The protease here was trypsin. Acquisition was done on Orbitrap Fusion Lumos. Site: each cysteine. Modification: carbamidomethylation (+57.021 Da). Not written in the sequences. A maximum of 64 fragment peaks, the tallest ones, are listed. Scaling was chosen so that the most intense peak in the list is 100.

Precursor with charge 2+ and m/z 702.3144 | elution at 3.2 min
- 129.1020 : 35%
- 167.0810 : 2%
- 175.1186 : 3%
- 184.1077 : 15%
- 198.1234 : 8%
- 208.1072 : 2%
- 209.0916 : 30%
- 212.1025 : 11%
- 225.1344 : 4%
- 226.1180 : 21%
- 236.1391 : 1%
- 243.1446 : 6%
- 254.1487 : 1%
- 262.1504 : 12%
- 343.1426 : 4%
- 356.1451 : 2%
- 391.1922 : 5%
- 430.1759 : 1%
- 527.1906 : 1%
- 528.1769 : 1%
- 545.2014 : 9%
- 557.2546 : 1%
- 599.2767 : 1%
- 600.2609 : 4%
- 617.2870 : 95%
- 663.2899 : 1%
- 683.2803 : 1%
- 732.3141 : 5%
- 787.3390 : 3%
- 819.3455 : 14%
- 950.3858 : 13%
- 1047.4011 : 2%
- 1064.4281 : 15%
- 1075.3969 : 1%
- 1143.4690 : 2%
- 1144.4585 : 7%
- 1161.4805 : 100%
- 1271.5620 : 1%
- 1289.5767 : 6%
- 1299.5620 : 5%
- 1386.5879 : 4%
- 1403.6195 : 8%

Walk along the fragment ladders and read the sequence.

The 2+ precursor ion, m/z 702.3144, has neutral mass 1402.614 Da.

Reading the y ions from the C-terminus, with water plus a proton (19.018) as the start:
y1 175.1186: +156.1008 = R
y2 262.1504: +87.0318 = S
y3 391.1922: +129.0418 = E
y5 617.2870: +226.0948 = a gap, perhaps E + P
y6 732.3141: +115.0271 = D
y7 819.3455: +87.0314 = S
y8 950.3858: +131.0403 = M
y9 1064.4281: +114.0423 = N
y10 1161.4805: +97.0524 = P
y11 1289.5767: +128.0962 = K
Step from the last y ion to MH+: 114.04 = N

In the b series, reading runs from the N-terminus and begins at a proton (1.007):
b2 243.1446: +242.1373 = a gap, perhaps E + L/I, or K + N
b(n) 787.3390: +544.1944 = a gap, left open

So far the sequence reads NKPNMSD[226.0948 Da]ESR, with masses in place of the unread parts.

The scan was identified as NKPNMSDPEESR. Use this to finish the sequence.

PE accounts for the 226.0948 gap (calc. 226.095).
Calculated mass 1402.615 Da; observed 1402.614 Da.

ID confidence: 99%
Fragment ions:
* 175.1186 = y1
* 262.1504 = y2
* 391.1922 = y3
* 617.2870 = y5
* 732.3141 = y6
* 819.3455 = y7
* 950.3858 = y8
* 1064.4281 = y9
* 1161.4805 = y10
* 1289.5767 = y11
* 243.1446 = b2
* 787.3390 = b7
* 599.2767 = y5-H2O
* 600.2609 = y5-NH3
* 1047.4011 = y9-NH3
* 1143.4690 = y10-H2O
* 1144.4585 = y10-NH3
* 1271.5620 = y11-H2O
* 225.1344 = b2-H2O
* 226.1180 = b2-NH3
* 1403.6195 = precursor
* 184.1077 = internal PN-CO
* 212.1025 = internal PN
* 343.1426 = internal PNM
* 356.1451 = internal PEE
* 430.1759 = internal PNMS
* 545.2014 = internal PNMSD